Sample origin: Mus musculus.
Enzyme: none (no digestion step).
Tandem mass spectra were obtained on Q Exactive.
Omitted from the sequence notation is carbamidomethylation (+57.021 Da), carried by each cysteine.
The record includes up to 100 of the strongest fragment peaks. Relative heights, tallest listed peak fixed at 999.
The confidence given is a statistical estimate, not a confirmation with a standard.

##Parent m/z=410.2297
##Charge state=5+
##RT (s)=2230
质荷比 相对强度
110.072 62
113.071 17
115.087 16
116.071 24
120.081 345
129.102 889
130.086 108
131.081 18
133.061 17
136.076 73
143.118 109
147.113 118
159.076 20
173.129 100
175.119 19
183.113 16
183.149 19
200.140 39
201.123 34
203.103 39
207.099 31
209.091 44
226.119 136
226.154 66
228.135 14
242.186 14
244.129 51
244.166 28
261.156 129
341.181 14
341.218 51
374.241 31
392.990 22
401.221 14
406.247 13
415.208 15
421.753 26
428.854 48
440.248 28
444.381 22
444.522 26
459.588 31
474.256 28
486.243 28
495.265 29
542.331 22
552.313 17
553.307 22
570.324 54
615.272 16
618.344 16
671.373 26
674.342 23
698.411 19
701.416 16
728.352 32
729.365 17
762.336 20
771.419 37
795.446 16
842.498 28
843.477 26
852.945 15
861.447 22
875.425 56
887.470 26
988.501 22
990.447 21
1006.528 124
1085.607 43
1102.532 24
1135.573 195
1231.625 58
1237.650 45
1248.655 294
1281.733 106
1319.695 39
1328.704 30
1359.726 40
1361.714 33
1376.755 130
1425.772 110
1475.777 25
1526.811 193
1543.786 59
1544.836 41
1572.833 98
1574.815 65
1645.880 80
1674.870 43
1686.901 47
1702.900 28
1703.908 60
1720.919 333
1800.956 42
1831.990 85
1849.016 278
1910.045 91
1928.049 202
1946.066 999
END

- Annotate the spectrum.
  147.113 = y1+ +K; 261.156 = y2+ +N; 131.081 = y2++; 374.241 = y3+ +L; 1006.528 = y8+; 1135.573 = y9+ +E; 1248.655 = y10+ +I; 1376.755 = y11+ +K; 459.588 = y11+++; 1720.919 = y15+; 1849.016 = y16+ +K; 1946.066 = y17+ +P; 671.373 = b7+; 1526.811 = b14+; 129.102 = y1-H2O+; 130.086 = y1-NH3+; 244.129 = y2-NH3+; 1231.625 = y10-NH3+; 1359.726 = y11-NH3+; 1645.880 = y14-H2O+; 1702.900 = y15-H2O+; 1703.908 = y15-NH3+; 1831.990 = y16-NH3+; 1928.049 = y17-H2O+; 173.129 = SL-CO internal; 183.113 = SL-H2O internal; 200.140 = LN-CO internal; 201.123 = SL internal; 226.154 = PK internal; 228.135 = LN internal; 242.186 = LK internal; 570.324 = PKGSSL internal; 120.081 = F immonium

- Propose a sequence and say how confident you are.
  TPKGSSLKIEERAEFLNK
Posterior probability: 99%

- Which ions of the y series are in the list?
  y1, y2, y3, y8, y9, y10, y11, y15, y16 and y17.

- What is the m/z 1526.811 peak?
  Identity of m/z 1526.811: b14+ - the first 14 residues (TPKGSSLKIEERAE), charge 1+.

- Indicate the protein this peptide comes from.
  Caldesmon 1 (Cald1, E9QA15), residues 614 to 631.